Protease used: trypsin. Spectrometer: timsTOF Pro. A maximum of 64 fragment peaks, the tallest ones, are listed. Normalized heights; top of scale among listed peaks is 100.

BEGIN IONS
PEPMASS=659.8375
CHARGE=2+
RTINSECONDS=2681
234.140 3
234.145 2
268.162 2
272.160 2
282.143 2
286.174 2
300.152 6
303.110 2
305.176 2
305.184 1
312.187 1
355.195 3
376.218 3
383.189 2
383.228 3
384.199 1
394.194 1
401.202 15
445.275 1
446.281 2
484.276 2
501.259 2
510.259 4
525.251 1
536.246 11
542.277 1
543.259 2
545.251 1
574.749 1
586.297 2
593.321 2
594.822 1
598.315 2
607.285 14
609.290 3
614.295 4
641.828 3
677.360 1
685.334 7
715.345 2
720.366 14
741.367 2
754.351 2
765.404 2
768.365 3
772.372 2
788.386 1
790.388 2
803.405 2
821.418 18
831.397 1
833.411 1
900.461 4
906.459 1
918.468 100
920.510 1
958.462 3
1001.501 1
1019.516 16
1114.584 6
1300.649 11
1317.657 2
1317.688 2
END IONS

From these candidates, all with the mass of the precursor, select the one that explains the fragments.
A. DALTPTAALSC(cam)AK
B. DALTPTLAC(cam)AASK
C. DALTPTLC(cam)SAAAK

It is B, DALTPTLAC(cam)AASK. Counting the matched b and y ions gives 8 for A, 12 for B and 8 for C.

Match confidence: 99%
Annotated peaks: 234.145: y2+, 305.184: y3+, 376.218: y4+, 536.246: y5+, 607.285: y6+, 720.366: y7+, 821.418: y8+, 918.468: y9+, 1019.516: y10+, 510.259: y10++, 300.152: b3+, 401.202: b4+, 803.405: y8-H2O+, 900.461: y9-H2O+, 1001.501: y10-H2O+, 501.259: y10-H2O++, 1114.584: y11-H2O+, 593.321: y12-H2O++, 282.143: b3-H2O+, 383.189: b4-H2O+, 765.404: b8-H2O+, 272.160: a3+, 286.174: internal ALT, 303.110: internal AC(cam)A, 383.228: internal ALTP, 543.259: internal PTLAC(cam), 614.295: internal PTLAC(cam)A